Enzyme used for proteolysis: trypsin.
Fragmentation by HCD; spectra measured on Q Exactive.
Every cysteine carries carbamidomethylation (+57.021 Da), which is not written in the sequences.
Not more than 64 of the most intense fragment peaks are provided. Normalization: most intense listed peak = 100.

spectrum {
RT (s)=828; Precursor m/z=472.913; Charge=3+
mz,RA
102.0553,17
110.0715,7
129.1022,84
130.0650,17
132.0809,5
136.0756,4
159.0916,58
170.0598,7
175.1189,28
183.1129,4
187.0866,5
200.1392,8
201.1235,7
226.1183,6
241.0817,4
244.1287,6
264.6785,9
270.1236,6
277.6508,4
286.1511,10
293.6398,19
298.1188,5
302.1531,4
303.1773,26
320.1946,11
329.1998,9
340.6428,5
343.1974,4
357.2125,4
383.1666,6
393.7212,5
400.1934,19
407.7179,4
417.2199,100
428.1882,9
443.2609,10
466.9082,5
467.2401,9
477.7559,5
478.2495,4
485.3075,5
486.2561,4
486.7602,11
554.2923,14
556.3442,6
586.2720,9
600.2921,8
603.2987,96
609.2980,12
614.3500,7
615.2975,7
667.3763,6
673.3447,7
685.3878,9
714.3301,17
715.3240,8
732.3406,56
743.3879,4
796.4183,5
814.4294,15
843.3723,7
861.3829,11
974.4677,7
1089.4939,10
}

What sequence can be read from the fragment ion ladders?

Charge 3+ and m/z 472.913 put the neutral mass of the precursor at 1415.717 Da.

y series, C-terminal end first, starting from the mass of water plus a proton (19.018):
y1 175.1189: +156.1011 = R
y2 303.1773: +128.0584 = Q
y3 417.2199: +114.0426 = N
y4 603.2987: +186.0788 = W
y5 732.3406: +129.0419 = E
y6 861.3829: +129.0423 = E
y7 974.4677: +113.0848 = L/I
y8 1089.4939: +115.0262 = D
Delta mass, final y ion to intact peptide (MH+): 327.23 = a stretch that the mass alone does not identify

Starting from a proton (1.007), the b series reads from the N-terminus:
b2 200.1392: +199.1319 = tentatively A + K, order unknown
b4 443.2609: +243.1217 = tentatively D + K, or R + S, order unknown
b5 556.3442: +113.0833 = L/I
b6 685.3878: +129.0436 = E
b7 814.4294: +129.0416 = E

Across the two ladders, b 200.1392 to the complement of y 1089.4939: 128.10 = K

Partial sequence: {199.1319}KDLEEWNQR. Leu and Ile weigh the same, so both are written L.

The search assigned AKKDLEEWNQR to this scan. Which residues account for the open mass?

The gap of 199.1319 is AK, calculated 199.132.
Calculated mass 1415.716 Da; observed 1415.717 Da.

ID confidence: high
Identified fragments: 102.0553 is immonium E; 159.0916 is immonium W; 175.1189 is y1; 183.1129 is b2-NH3; 200.1392 is b2; 244.1287 is internal KD; 286.1511 is y2-NH3; 293.6398 is y4-NH3^2; 302.1531 is y4^2; 303.1773 is y2; 343.1974 is b6^2; 357.2125 is internal KDL; 400.1934 is y3-NH3; 407.7179 is b7^2; 417.2199 is y3; 443.2609 is b4; 466.9082 is p-H2O^3; 467.2401 is p-NH3^3; 485.3075 is internal KKDL; 486.2561 is internal KDLE; 556.3442 is b5; 586.2720 is y4-NH3; 600.2921 is y9-H2O^2; 603.2987 is y4; 609.2980 is y9^2; 667.3763 is b6-H2O; 673.3447 is y10^2; 685.3878 is b6; 714.3301 is y5-H2O; 732.3406 is y5; 796.4183 is b7-H2O; 814.4294 is b7; 843.3723 is y6-H2O; 861.3829 is y6; 974.4677 is y7; 1089.4939 is y8